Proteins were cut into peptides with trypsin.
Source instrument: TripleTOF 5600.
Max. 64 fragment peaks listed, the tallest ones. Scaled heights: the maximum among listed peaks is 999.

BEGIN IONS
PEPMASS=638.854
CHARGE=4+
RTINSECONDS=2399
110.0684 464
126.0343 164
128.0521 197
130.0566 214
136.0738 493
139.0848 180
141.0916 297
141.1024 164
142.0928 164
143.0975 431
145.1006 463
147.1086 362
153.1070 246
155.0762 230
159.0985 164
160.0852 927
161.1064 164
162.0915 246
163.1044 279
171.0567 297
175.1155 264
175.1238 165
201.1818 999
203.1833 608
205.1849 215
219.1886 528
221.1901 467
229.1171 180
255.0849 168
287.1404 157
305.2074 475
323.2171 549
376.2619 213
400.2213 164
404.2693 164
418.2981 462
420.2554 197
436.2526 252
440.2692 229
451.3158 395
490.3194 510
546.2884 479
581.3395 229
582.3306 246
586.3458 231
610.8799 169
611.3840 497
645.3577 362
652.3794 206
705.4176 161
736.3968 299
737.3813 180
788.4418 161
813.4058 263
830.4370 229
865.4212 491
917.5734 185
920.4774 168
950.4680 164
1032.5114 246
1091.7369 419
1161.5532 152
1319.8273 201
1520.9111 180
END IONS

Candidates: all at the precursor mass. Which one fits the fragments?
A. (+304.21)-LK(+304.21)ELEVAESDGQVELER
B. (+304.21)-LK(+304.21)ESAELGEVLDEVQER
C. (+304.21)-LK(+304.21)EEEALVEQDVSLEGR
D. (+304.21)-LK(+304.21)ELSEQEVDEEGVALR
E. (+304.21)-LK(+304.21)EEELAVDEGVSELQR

(A)
Compare the matched b and y ions: 10 for A, 3 for B, 5 for C, 3 for D and 6 for E.

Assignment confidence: 0.99
Fragment matches:
- y1, 175.1155
- y2-NH3, 287.1404
- y3-NH3, 400.2213
- b1, 418.2981
- b3 2+, 490.3194
- y4, 546.2884
- b5 2+, 611.3840
- y5, 645.3577
- y7-NH3, 813.4058
- y7, 830.4370
- y9, 1032.5114
- y10, 1161.5532
- b8, 1520.9111